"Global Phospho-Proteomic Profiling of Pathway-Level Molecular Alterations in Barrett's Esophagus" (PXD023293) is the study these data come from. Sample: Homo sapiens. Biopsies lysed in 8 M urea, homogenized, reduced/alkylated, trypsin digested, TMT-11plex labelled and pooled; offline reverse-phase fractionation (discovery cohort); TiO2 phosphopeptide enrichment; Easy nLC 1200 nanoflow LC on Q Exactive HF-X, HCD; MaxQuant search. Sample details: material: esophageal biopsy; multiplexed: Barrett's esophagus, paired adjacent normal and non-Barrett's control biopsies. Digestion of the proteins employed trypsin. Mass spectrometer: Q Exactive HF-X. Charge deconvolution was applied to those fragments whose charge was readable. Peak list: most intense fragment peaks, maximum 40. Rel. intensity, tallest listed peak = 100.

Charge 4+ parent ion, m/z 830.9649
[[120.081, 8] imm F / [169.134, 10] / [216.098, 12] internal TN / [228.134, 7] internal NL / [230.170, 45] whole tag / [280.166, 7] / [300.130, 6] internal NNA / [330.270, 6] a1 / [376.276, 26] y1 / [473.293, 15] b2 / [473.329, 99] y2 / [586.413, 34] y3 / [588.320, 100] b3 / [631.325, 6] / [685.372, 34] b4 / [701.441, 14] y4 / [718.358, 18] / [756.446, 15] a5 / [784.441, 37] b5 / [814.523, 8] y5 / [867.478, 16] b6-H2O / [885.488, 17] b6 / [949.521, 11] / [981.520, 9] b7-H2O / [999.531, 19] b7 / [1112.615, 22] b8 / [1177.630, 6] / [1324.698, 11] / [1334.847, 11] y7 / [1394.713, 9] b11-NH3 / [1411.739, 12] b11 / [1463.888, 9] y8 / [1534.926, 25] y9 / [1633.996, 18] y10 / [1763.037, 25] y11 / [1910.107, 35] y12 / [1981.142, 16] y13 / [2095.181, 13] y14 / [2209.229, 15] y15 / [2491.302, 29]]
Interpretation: K(+229.16)DDPVTNLNNAFEVAEK(+229.16)YLDIPK(+229.16)
P(correct): 0.95
Calculated monoisotopic mass: 3319.8272 Da
Precursor mass error: +1.0 ppm
Share of listed intensity explained: 88%
Backbone bonds with an ion: 20 of 22
Protein match: Alpha-actinin-4 (ACTN4, O43707)
Protein positions: 217-239
Precursor neutral mass: 3319.830 Da
Residues whose order the peaks leave open: K1-D2, K17-Y18